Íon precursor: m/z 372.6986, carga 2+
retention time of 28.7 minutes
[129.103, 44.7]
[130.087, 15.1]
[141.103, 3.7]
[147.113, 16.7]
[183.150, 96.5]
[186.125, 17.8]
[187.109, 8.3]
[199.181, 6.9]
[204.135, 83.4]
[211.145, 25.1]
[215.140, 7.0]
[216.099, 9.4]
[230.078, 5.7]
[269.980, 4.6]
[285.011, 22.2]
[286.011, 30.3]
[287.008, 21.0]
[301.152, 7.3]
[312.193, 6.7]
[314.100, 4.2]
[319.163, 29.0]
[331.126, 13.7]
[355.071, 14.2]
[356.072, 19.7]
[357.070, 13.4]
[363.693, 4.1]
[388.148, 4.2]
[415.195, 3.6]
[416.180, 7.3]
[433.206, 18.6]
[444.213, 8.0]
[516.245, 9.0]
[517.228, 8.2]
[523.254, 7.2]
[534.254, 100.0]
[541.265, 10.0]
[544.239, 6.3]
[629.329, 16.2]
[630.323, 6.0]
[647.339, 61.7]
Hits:
- PLTNDGK	very strong
Formula: C31H53N9O12
Calculated monoisotopic mass: 743.3814 Da
Explained intensity: 81%
Source protein: DCC-interacting protein 13-beta (APPL2, Q8NEU8)
Protein's organism: Homo sapiens
Neutral mass: 743.383 Da
Order not fixed by the main ion series: none
Fragment matches:
[129.103, 44.7] (y1-18)
[130.087, 15.1] (y1-17)
[141.103, 3.7] (n/a)
[147.113, 16.7] (y1)
[183.150, 96.5] (a2)
[186.125, 17.8] (y2-18)
[187.109, 8.3] (y2-17)
[199.181, 6.9] (n/a)
[204.135, 83.4] (y2)
[211.145, 25.1] (b2)
[215.140, 7.0] (internal LT)
[216.099, 9.4] (internal TN)
[230.078, 5.7] (internal ND)
[269.980, 4.6] (n/a)
[285.011, 22.2] (n/a)
[286.011, 30.3] (n/a)
[287.008, 21.0] (n/a)
[301.152, 7.3] (y3-18)
[312.193, 6.7] (b3)
[314.100, 4.2] (n/a)
[319.163, 29.0] (y3)
[331.126, 13.7] (internal TND)
[355.071, 14.2] (n/a)
[356.072, 19.7] (n/a)
[357.070, 13.4] (n/a)
[363.693, 4.1] (p-18^2)
[388.148, 4.2] (internal TNDG)
[415.195, 3.6] (y4-18)
[416.180, 7.3] (y4-17)
[433.206, 18.6] (y4)
[444.213, 8.0] (internal LTND)
[516.245, 9.0] (y5-18)
[517.228, 8.2] (y5-17)
[523.254, 7.2] (b5-18)
[534.254, 100.0] (y5)
[541.265, 10.0] (b5)
[544.239, 6.3] (n/a)
[629.329, 16.2] (y6-18)
[630.323, 6.0] (n/a)
[647.339, 61.7] (y6)

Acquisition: The material is from Homo sapiens. Fragmentation = HCD.